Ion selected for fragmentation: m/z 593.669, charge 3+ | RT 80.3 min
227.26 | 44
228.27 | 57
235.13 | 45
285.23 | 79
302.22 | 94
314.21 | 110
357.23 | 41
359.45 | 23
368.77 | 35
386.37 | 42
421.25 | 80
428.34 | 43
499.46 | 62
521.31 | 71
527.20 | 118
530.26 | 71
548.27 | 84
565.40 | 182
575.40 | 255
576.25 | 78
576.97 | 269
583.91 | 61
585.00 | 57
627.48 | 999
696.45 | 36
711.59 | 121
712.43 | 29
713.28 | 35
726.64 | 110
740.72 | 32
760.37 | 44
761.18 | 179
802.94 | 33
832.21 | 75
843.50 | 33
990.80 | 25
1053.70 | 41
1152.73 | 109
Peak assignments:
  302.22 b2
  314.21 y7++
  357.23 b6++
  527.20 b9++
  530.26 y6
  576.97 b10++
  627.48 y7
  696.45 b6-NH3
  726.64 y8
  802.94 b16++
  1053.70 b9
  1152.73 b10
Peptide matches:
* WDPSKVNILVPGAGLGR - 90%
Cleavages seen: 6 of 16; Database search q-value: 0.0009

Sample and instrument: Proteolysis was carried out with trypsin. Fragment m/z values are accurate only to about 0.5.